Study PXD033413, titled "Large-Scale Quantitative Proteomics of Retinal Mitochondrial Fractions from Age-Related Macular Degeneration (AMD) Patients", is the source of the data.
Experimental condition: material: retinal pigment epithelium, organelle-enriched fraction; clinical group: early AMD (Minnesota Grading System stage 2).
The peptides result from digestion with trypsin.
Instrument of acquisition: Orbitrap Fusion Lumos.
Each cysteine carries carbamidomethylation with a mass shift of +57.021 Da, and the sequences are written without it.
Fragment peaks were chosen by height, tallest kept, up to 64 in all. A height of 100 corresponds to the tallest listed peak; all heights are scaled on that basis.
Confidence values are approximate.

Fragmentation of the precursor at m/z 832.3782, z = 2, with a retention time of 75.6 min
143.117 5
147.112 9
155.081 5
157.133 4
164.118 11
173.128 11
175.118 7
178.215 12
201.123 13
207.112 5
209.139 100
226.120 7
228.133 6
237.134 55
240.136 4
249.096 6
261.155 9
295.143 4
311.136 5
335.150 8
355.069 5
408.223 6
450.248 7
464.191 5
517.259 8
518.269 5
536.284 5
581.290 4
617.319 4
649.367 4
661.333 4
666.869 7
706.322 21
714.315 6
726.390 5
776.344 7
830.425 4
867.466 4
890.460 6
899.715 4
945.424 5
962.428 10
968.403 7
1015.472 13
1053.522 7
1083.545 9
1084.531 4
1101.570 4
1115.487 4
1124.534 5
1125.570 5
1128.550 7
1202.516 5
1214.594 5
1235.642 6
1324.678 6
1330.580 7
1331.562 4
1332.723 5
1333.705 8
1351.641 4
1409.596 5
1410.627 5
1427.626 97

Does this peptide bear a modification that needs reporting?
The answer is no.

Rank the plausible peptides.
  HVPGASFFDIEECR (0.99)

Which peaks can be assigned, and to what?
a2 = 209.139, y12 = 1427.626, b2 = 237.134, y5 = 706.322, y2 = 335.150, y1 = 175.118, b10-H2O = 1053.522, int. PGA = 226.120, y7 = 968.403, y11 = 1330.580, y12^2+ = 714.315, y12-NH3 = 1410.627, int. PG = 155.081, y12-H2O = 1409.596, y3 = 464.191, y9 = 1202.516, y8 = 1115.487, int. FF = 295.143

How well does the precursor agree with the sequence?
Error -2.5 ppm vs. calculated m/z 832.3803.